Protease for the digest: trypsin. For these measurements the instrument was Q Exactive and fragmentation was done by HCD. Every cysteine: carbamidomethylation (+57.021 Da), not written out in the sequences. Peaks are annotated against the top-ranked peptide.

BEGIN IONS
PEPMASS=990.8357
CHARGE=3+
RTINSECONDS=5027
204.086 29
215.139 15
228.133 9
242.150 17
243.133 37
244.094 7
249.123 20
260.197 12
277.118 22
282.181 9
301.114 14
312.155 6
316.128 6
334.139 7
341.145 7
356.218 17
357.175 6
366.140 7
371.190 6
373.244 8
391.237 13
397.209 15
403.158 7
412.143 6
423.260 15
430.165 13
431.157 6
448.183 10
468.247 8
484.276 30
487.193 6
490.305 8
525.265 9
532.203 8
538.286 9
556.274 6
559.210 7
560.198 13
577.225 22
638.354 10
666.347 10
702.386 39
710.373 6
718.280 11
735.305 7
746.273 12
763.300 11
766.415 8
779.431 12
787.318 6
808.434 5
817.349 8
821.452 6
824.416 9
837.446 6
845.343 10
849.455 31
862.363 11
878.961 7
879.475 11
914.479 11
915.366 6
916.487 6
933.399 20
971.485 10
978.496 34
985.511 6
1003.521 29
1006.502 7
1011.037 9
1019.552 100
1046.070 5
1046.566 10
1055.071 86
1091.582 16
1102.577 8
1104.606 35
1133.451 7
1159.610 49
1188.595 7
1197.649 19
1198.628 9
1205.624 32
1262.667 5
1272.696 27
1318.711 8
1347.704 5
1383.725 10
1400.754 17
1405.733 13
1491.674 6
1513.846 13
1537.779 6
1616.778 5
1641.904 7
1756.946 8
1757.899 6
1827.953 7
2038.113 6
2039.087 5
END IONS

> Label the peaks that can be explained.
260.197,y2 +LK
423.260,y3 +Y
538.286,y4 +D
666.347,y5 +Q
779.431,y6 +L
916.487,y7 +H
1003.521,y8 +S
1159.610,y10 +GV
1272.696,y11 +L
1400.754,y12 +Q
1513.846,y13 +L
1641.904,y14 +Q
821.452,y14(2+)
878.961,y15(2+) +D
1827.953,y16 +A
914.479,y16(2+)
2038.113,y18 +PI
1019.552,y18(2+)
1055.071,y19(2+) +A
1104.606,y20(2+) +V
1197.649,y21(2+) +W
1347.704,y24(2+) +GNE
277.118,b2 +FE
334.139,b3 +G
448.183,b4 +N
577.225,b5 +E
763.300,b6 +W
985.511,y8-H2O
1383.725,y12-NH3
1011.037,y18-NH3(2+)
1046.070,y19-H2O(2+)
1046.566,y19-NH3(2+)
316.128,b3-H2O
431.157,b4-NH3
559.210,b5-H2O
560.198,b5-NH3
746.273,b6-NH3
845.343,b7-NH3
249.123,a2
735.305,a6
242.150,internal-QL
244.094,internal-NE
282.181,internal-API
301.114,internal-EGN
357.175,internal-DQL
397.209,internal-PIAD
487.193,internal-GNEW
525.265,internal-PIADQ
638.354,internal-PIADQL

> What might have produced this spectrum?
FEGNEWVAPIADQLQLGVSHLQDYLK
Conf.: very high
Could also be: none found